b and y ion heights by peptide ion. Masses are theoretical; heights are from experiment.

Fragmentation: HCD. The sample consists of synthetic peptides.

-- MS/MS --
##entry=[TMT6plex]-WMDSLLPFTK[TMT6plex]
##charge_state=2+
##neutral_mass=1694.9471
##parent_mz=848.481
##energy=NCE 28
Peak m/z  Abund  label
376.276  15  y1
416.250  22  b1
477.323  11  y2
547.290  14  b2
624.392  3  y3
662.317  66  b3
721.445  100  y4
749.349  9  b4
834.529  23  y5
862.433  29  b5
975.517  58  b6
1034.645  37  y7
1149.672  6  y8
1219.638  3  b8
1280.712  9  y9
1320.686  3  b9

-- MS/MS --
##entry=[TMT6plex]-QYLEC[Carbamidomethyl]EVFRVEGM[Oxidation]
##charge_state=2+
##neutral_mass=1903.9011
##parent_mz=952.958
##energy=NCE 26
Peak m/z  Abund  label
166.053  7  y1
223.075  13  y2
352.117  7  y3
358.229  76  b1
451.186  7  y4
521.292  36  b2
607.287  8  y5
634.376  23  b3
727.869  15  b9 2+
754.355  9  y6
763.419  53  b4
777.403  12  b10 2+
841.924  100  b11 2+
853.424  17  y7
870.435  23  b12 2+
923.449  9  b5
1052.492  22  b6
1142.497  17  y9
1151.560  12  b7
1298.629  9  b8

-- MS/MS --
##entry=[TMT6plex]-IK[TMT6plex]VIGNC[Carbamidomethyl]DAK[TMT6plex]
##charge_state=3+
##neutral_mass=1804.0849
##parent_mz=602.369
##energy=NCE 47
Peak m/z  Abund  label
343.254  63  b1
350.760  100  b2 2+
376.276  64  y1
400.294  38  b3 2+
447.313  98  y2
456.836  14  b4 2+
485.347  9  b5 2+
562.340  17  y3
622.383  2  b7 2+
679.897  8  b8 2+
700.512  22  b2
722.370  9  y4
731.926  1  y9 2+
799.581  8  b3
836.413  3  y5
893.435  16  y6
912.665  2  b4
1006.519  8  y7
1083.729  2  b6
1105.587  3  y8

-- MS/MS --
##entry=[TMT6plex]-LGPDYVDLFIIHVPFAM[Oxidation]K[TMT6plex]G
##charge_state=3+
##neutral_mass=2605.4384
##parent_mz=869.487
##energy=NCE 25
Peak m/z  Abund  label
343.254  2  b1
448.249  3  y6 2+
566.313  12  y8 2+
612.355  2  b4
622.855  4  y9 2+
798.438  2  y5
806.950  65  b12 2+
809.473  4  y12 2+
856.485  100  b13 2+
895.491  97  y6
989.514  10  b7
994.559  12  y7
998.052  3  y15 2+
1102.598  4  b8
1131.618  9  y8
1132.603  7  y18 2+
1249.667  6  b9
1362.751  8  b10
1475.835  11  b11

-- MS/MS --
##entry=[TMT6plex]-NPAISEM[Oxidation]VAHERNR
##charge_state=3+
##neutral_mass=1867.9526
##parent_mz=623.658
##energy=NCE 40
Peak m/z  Abund  label
175.119  52  y1
223.135  9  y3 2+
287.656  4  y4 2+
289.162  21  y2
344.213  100  b1
356.186  13  y5 2+
391.704  13  y6 2+
441.239  10  y7 2+
445.263  9  y3
512.303  75  b3
574.306  10  y4
625.387  44  b4
711.365  11  y5
712.419  23  b5
782.402  11  y6
841.462  34  b6
881.470  4  y7

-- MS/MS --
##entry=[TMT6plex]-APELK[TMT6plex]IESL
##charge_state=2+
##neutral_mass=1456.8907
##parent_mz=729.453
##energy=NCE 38
Peak m/z  Abund  label
132.102  1  y1
219.134  2  y2
301.207  100  b1
398.260  2  b2
499.326  26  b5 2+
527.303  12  b3
555.868  12  b6 2+
579.353  4  y8 2+
620.389  27  b7 2+
640.387  6  b4
663.905  9  b8 2+
818.518  6  y5
931.603  7  y6
1060.645  2  y7
1157.698  32  y8